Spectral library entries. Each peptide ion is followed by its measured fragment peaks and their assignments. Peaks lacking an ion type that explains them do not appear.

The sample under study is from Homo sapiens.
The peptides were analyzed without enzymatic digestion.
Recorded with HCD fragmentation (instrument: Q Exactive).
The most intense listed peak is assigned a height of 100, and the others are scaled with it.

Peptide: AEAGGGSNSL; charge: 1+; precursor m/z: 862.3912
84.045 6 imm. E-18
86.097 8 imm. L/I
102.056 7 imm. E
201.087 12 b2
201.123 6 y2-18
202.083 27 internal SN
243.110 8 internal AGGG
259.103 6 internal GSN
272.124 6 b3
315.167 9 y3-18
316.123 7 internal GGSN
329.147 5 b4
333.176 19 y3
346.137 25 internal GSNS
415.197 8 a6
420.210 8 y4
443.190 27 b6
477.232 25 y5
502.228 8 a7
512.210 50 b7-18
516.241 6 y6-18
517.224 20 y6-17
530.220 49 b7
534.251 29 y6
573.260 26 y7-18
574.243 47 y7-17
591.281 66 y7
626.257 34 b8-18
627.247 30 b8-17
644.268 58 b8
662.310 100 y8
713.279 43 b9-18
714.269 27 b9-17
845.365 55 precursor-17
Confidence: confident

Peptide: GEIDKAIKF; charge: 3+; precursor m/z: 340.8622
84.045 5 imm. E-18
84.081 17 imm. K-17
86.097 100 imm. L/I
102.055 7 imm. E
120.081 17 imm. F
159.076 19 a2
166.086 5 y1
187.071 8 b2
276.170 7 y2-18
294.182 5 y2
300.156 1 b3
303.702 5 y5^2
315.165 2 internal DKA
361.215 9 y6^2
417.758 10 y7^2
428.250 11 b8^2
473.274 4 y8-18^2
606.397 6 y5
721.424 8 y6
Confidence: confident

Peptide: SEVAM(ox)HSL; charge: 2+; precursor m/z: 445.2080
72.082 62 imm. V
84.045 10 imm. E-18
86.097 71 imm. L/I
102.055 15 imm. E
110.072 15 imm. H
132.102 31 y1
143.118 3 internal VA-28
171.112 4 internal VA
189.087 94 a2
199.071 4 b2-18
201.123 6 y2-18
217.082 100 b2
219.134 10 y2
229.118 5 internal EV
285.101 4 internal M(ox)H
287.636 3 y5^2
316.149 5 b3
337.170 5 y6^2
338.182 4 y3-18
356.138 5 internal AM(ox)H
356.193 16 y3
443.170 4 internal AM(ox)HS
455.208 5 internal VAM(ox)H
510.265 5 y5-64
556.258 4 y5-18
574.266 25 y5
609.333 10 y6-64
655.321 3 y6-18
673.339 18 y6
Confidence: confident

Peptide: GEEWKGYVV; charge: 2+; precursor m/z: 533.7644
84.045 6 imm. E-18
84.081 15 imm. K-17
102.055 16 imm. E
118.086 100 y1
136.076 8 imm. Y
159.076 55 a2
159.091 10 imm. W
187.071 57 b2
193.097 2 internal GY-28
217.155 20 y2
221.093 5 internal GY
235.145 1 internal YV-28
263.140 1 internal YV
315.182 8 internal WK
316.112 12 b3
320.159 4 internal GYV
416.683 1 b7-18^2
444.222 1 internal EWK
448.256 14 internal KGYV
474.198 4 a4
501.245 2 internal EWKG
502.192 7 b4
565.334 12 y5
630.288 4 b5
669.293 1 b6-18
687.313 6 b6
751.413 15 y6
822.375 9 a7
832.355 6 b7-18
850.372 52 b7
862.447 5 y7-18
880.456 16 y7
921.444 6 a8
931.436 4 b8-18
949.443 24 b8
Confidence: confident